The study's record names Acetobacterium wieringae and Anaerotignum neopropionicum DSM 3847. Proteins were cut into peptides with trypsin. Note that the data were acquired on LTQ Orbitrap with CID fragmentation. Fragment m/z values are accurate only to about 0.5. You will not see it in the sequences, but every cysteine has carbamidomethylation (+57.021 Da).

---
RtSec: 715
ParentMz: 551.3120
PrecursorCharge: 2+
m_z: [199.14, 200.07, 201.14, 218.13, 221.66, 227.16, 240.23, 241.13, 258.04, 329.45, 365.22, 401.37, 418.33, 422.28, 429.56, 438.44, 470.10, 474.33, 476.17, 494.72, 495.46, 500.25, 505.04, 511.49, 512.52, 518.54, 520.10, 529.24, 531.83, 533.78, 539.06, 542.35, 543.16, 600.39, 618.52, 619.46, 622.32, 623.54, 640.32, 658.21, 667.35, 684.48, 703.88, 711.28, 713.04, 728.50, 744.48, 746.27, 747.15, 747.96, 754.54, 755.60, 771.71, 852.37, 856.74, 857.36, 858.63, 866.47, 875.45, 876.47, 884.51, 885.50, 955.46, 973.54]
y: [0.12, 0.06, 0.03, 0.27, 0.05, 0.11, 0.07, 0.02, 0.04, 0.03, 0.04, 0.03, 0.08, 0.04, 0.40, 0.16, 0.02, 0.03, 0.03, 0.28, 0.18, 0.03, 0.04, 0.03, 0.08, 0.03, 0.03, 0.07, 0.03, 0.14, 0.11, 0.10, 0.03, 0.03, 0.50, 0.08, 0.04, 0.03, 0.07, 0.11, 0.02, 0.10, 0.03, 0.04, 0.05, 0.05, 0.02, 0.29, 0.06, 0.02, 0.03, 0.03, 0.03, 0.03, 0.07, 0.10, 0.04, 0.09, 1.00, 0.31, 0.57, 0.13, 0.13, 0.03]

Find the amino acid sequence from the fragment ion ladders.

The precursor m/z of 551.3120 at charge 2+ translates to a neutral mass of 1100.609 Da.

Here is the y series, read from the C-terminus and starting from water plus a proton (19.018):
y2 218.13: +199.11 = a gap (could be A + K/Q, in either order)
y4 418.33: +200.20 = a gap (could be A + E, or L/I + S, or T + V, in either order)
y6 618.52: +200.19 = a gap (could be A + E, or L/I + S, or T + V, in either order)
y7 746.27: +127.75 = K/Q
y8 875.45: +129.18 = E
Difference between MH+ and the last y ion: 226.17 = a gap (could be E + P, or L/I + L/I, in either order)

Start at 1.007 (a proton) and follow the b series from the N-terminus:
b2 227.16: +226.15 = a gap (could be E + P, or L/I + L/I, in either order)
b? 684.48: +457.32 = a gap that this step does not resolve
b? 884.51: +200.03 = a gap (could be A + E, or L/I + S, or T + V, in either order)
b? 955.46: +70.95 = A
Between the last b ion and the whole peptide (MH+ - H2O): 128.15 = K/Q

That gives [226.15]E(K/Q)[200.19][200.03]A(K/Q); these steps do not settle the rest.

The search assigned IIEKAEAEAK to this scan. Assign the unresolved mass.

226.15 Da is II, whose residues add up to 226.168.
200.19 Da is AE, whose residues add up to 200.080.
200.03 Da is AE, whose residues add up to 200.080.
The whole peptide comes to 1100.608 Da, against 1100.609 measured.

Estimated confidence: very high, 99%
Matched peaks: 218.13 is y2 | 418.33 is y4 | 618.52 is y6 | 746.27 is y7 | 875.45 is y8 | 438.44 is y8++ | 494.72 is y9++ | 227.16 is b2 | 684.48 is b6 | 884.51 is b8 | 955.46 is b9 | 529.24 is y5-H2O | 600.39 is y6-H2O | 857.36 is y8-H2O | 667.35 is b6-NH3 | 866.47 is b8-H2O | 199.14 is a2 | 542.35 is p-H2O++ | 619.46 is y6 isotope | 747.15 is y7 isotope | 876.47 is y8 isotope | 885.50 is b8 isotope